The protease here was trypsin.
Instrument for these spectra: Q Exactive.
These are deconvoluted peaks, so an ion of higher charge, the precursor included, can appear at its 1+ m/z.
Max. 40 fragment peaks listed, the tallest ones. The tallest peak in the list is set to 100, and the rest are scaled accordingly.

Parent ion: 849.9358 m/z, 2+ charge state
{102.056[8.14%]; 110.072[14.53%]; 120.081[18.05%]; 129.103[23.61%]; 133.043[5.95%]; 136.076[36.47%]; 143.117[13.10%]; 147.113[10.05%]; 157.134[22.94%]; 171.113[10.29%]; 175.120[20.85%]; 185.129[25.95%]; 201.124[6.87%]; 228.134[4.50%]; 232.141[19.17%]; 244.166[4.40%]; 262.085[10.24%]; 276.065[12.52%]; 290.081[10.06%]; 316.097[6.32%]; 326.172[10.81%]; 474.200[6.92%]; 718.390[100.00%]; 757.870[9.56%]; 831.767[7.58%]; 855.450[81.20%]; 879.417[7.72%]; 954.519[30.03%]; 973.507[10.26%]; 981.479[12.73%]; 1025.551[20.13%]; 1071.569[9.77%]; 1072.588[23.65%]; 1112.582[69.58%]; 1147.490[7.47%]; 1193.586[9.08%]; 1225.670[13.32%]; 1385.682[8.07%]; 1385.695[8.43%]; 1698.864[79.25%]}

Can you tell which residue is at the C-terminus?
Arginine [R].

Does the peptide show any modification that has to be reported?
Yes, as follows: carbamidomethylation on C4.

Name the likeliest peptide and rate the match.
1. ALEC(+57.02)LSAVHPLFEGR (99%)

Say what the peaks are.
ion	m/z
Imm-E	102.056
Imm-H	110.072
Imm-F	120.081
Imm-C(cam)	133.043
int AV-CO	143.117
a2	157.134
int AV	171.113
y1	175.120
b2	185.129
int LS	201.124
y2	232.141
int EC(+57.02)-CO	262.085
int EC(+57.02)	290.081
b4	474.200
y6	718.390
y13++	757.870
y7	855.450
y8	954.519
b9	981.479
y9	1025.551
y10	1112.582
y11	1225.670
y12	1385.695
prec	1698.864

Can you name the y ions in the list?
y1, y2, y6, y7, y8, y9, y10, y11, y12 and y13.

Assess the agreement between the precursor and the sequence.
The m/z calculates to 849.9352, so the error is +0.7 ppm.